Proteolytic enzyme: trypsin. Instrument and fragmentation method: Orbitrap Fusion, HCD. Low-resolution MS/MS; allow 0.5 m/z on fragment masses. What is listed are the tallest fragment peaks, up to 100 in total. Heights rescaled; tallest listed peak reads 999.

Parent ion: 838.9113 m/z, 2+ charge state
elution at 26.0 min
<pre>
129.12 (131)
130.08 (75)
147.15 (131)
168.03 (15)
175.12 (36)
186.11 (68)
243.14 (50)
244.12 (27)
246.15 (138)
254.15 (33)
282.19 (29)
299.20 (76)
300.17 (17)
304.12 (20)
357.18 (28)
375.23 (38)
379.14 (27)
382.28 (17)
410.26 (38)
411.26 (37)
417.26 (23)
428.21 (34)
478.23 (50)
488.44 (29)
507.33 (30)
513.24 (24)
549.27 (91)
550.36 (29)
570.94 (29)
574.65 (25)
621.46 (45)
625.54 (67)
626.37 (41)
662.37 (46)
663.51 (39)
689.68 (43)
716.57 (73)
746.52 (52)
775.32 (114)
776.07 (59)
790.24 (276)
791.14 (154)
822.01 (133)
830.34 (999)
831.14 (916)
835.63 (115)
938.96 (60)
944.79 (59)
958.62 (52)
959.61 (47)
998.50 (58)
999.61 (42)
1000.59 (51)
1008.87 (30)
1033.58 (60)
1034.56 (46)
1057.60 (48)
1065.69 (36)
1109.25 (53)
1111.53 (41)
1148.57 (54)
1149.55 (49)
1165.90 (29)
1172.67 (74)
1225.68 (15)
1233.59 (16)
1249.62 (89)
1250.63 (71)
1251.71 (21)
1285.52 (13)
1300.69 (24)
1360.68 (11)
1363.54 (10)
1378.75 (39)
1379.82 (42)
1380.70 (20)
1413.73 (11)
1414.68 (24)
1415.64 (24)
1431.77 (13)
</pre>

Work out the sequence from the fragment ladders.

The precursor ion (m/z 838.9113, charge 2+) has a neutral mass of 1675.808 Da.

y ladder, starting at 19.018 for water plus a proton, read from the C-terminus:
y1 147.15: +128.13 = K/Q
y2 246.15: +99.00 = V
y3 375.23: +129.08 = E
y4 478.23: +103.00 = C
y5 549.27: +71.04 = A
y6 662.37: +113.10 = L/I
y? 1033.58: +371.21 = an open gap
y? 1148.57: +114.99 = D
y? 1249.62: +101.05 = T
y? 1378.75: +129.13 = E
What remains between the final y ion and the whole peptide (MH+)? 298.07 = an open gap

From a start of one proton (1.007), the b ions read from the N-terminal end:
b2 186.11: +185.10 = perhaps A + N, or G + K/Q (order unknown)
b3 299.20: +113.09 = L/I
b4 428.21: +129.01 = E

Combined: {185.10}LETD{371.21}LACEV(K/Q). These steps give only the mass of each gap. L stands for leucine or isoleucine, which have the same mass.

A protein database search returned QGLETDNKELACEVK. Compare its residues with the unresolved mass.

QG weighs 185.080, for the gap of 185.10.
NKE weighs 371.180, for the gap of 371.21.
Its calculated mass is 1675.809 Da, and the precursor gives 1675.808.

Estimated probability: 0.99
Labelled peaks: y1 = 147.15 | y2 = 246.15 | y3 = 375.23 | y4 = 478.23 | y5 = 549.27 | y6 = 662.37 | y9 = 1033.58 | y10 = 1148.57 | y11 = 1249.62 | y12 = 1378.75 | y13²⁺ = 746.52 | y14²⁺ = 775.32 | b2 = 186.11 | b3 = 299.20 | b4 = 428.21 | y1-H2O = 129.12 | y3-H2O = 357.18 | y12-H2O = 1360.68 | b2-H2O = 168.03 | b3-NH3 = 282.19 | b4-H2O = 410.26 | b9-NH3 = 998.50 | b10-NH3 = 1111.53 | b13-H2O = 1413.73 | b13-NH3 = 1414.68 | p-H2O²⁺ = 830.34 | y5 13C = 550.36 | b9-NH3 13C = 999.61 | y9 13C = 1034.56 | y10 13C = 1149.55 | y11 13C = 1250.63 | y12 13C = 1379.82 | b13-NH3 13C = 1415.64